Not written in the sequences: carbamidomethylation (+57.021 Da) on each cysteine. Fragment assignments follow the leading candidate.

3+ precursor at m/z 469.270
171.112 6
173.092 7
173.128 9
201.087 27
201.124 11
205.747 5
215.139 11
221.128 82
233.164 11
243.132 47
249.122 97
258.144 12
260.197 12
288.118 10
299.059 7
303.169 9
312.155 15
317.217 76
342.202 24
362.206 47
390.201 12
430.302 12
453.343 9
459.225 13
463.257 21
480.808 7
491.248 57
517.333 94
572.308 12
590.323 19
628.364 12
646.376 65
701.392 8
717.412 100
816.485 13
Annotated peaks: 260.20 y2 +LK, 317.22 y3 +G, 430.30 y4 +L, 517.33 y5 +S, 646.38 y6 +E, 717.41 y7 +A, 816.49 y8 +V, 249.12 b2 +TF, 362.21 b3 +L, 491.25 b4 +E, 590.32 b5 +V, 628.36 y6-H2O, 572.31 b5-H2O, 221.13 a2, 463.26 a4, 171.11 internal-VA, 173.09 internal-AE-CO, 173.13 internal-SL-CO, 201.09 internal-AE, 201.12 internal-SL, 215.14 internal-LE-CO, 243.13 internal-LE, 258.14 internal-SLG, 288.12 internal-AES, 342.20 internal-LEV, 390.20 internal-FLE
Leading candidate: TFLEVVAESLGLK (99%)
Mods: none
Calculated monoisotopic mass: 1404.7864 Da
Protein match: Arginine deiminase (arcA, P13981)
Residues: 324-336
Residues the ladder does not order: T1-F2, L12-K13

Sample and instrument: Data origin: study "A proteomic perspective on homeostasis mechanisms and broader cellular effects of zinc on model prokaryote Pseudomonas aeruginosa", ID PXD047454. In terms of species, the sample is from Pseudomonas aeruginosa PAO1. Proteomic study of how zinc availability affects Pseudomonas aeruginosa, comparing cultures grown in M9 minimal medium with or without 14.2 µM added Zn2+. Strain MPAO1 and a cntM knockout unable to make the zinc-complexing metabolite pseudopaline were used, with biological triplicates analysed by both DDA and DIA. Conditions of this sample: material: cells; medium: M9 minimal medium; time: 16 h (mid-log phase). The peptides result from digestion with trypsin. Acquisition instrument: Q Exactive.